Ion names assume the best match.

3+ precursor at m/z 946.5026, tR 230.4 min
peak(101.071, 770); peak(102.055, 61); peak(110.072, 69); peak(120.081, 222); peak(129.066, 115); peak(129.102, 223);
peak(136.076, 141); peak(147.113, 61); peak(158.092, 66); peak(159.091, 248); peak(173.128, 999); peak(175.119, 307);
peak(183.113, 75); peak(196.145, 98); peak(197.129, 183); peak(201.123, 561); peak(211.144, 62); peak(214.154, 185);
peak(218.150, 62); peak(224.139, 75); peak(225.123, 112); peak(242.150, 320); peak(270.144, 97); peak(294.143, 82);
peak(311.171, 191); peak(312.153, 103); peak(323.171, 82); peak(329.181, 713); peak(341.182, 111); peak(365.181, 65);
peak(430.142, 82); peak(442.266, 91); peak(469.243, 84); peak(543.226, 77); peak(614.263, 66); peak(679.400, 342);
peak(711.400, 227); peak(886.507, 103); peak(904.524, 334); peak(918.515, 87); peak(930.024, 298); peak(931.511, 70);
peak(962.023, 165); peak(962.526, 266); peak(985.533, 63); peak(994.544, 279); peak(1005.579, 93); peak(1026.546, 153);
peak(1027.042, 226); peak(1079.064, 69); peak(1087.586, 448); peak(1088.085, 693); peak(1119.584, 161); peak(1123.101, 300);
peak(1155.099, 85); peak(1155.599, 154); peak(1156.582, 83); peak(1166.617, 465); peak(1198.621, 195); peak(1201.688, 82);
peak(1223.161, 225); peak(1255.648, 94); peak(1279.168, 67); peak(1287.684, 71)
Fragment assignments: 173.128 [a(2)], 101.071 [imm Q], 329.181 [b(3)], 1088.085 [y(19)-CH4SO++ isotope], 201.123 [b(2)], 1166.617 [y(21)-CH4SO++], 1087.586 [y(19)-CH4SO++], 679.400 [y(12)-CH4SO++], 904.524 [y(8)], 242.150 [LQ internal], 175.119 [y(1)], 1123.101 [y(20)-CH4SO++], 930.024 [y(17)-CH4SO++], 994.544 [y(18)-CH4SO++], 962.526 [y(17)++ isotope], 159.091 [imm W], 711.400 [y(12)++], 1027.042 [y(18)++ isotope], 120.081 [imm F], 1198.621 [y(21)++], 311.171 [b(3)-H2O], 214.154 [LQ-CO internal], 962.023 [y(17)++], 1119.584 [y(19)++], 1155.599 [y(20)++ isotope], 1026.546 [y(18)++], 886.507 [y(8)-H2O], 312.153 [b(3)-NH3], 1005.579 [y(9)], 442.266 [b(4)], 918.515 [y(16)++], 1155.099 [y(20)++], 1201.688 [y(11)-CH4SO], 183.113 [b(2)-H2O], 1287.684 [b(23)-H2O++], 158.092 [y(1)-NH3], 102.055 [imm E]
Likeliest peptide: SLQLSAWESSIVDRLM[+15.9949]TPTLSFLAR - near certain
PTMs: oxidation on M16 | Formula: C126H205N33O39S | Calculated mass: 2836.4793 Da | Matched intensity: 79% | Bonds covered: 12 of 24 | Source protein: MAP7 domain-containing protein 1 (MAP7D1, Q3KQU3) | Protein's organism: Homo sapiens | Residues whose order the peaks leave open: S1-L2, S10-D13, R14-M16, P18-A24

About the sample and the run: Sample from Homo sapiens. Proteome profiling of primary human endothelial cells and fibroblasts activated with interleukin 1-beta, fractionated into secreted, cytoplasmic and nuclear proteins and quantified label-free. This dataset holds the nuclear protein fraction of untreated (control) normal human dermal fibroblasts. The sample: material: primary fibroblasts; treatment: untreated control; extract: nuclear protein fraction; method: LC-MS/MS Q Exactive, data-dependent, label-free. Digested with trypsin. Fragmentation was done with HCD.